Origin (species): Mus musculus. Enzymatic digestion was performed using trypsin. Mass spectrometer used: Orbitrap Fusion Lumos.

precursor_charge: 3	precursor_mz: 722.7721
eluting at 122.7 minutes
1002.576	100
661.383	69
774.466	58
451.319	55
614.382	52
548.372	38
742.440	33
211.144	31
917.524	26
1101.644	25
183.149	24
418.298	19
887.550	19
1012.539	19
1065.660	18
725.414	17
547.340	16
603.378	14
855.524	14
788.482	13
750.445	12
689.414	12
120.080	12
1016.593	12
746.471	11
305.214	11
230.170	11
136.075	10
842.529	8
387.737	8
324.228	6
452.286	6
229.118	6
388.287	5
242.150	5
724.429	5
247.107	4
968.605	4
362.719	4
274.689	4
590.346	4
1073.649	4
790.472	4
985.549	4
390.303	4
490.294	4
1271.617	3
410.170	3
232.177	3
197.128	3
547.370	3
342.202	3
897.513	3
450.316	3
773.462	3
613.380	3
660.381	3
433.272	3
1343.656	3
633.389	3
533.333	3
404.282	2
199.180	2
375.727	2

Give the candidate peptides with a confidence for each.
1. [TMTpro]-LENLIDVPLIQYK[TMTpro] (confidence 0.99)

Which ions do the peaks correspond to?
y_1 at 451.319 | y_2 at 614.382 | y_3 at 742.440 | y_4 at 855.524 | y_5 at 968.605 | y_6 at 1065.660 | y_6++ at 533.333 | b_1 at 418.298 | b_2 at 547.340 | b_3 at 661.383 | b_4 at 774.466 | b_5 at 887.550 | b_6 at 1002.576 | b_7 at 1101.644 | y_3-H2O at 724.429 | y_3-NH3 at 725.414 | b_6-NH3 at 985.549 | a_1 at 390.303 | a_3 at 633.389 | a_4 at 746.471 | a_7 at 1073.649 | internal PL-CO at 183.149 | internal VP at 197.128 | internal PL at 211.144 | internal ID at 229.118 | internal IQ at 242.150 | internal PLI at 324.228 | internal LID at 342.202 | internal PLIQ at 452.286 | Imm-Y at 136.075 | cleaved tag at 305.214
Probable second peptide in the scan: [TMTpro]-VGEVVEVIFVGANPK[TMTpro]/3 at m/z 722.43, with y_2 at 548.372 | b_3 at 590.346 | b_4 at 689.414 | b_5 at 788.482 | y_5 at 790.472 | b_6 at 917.524 | b_7 at 1016.593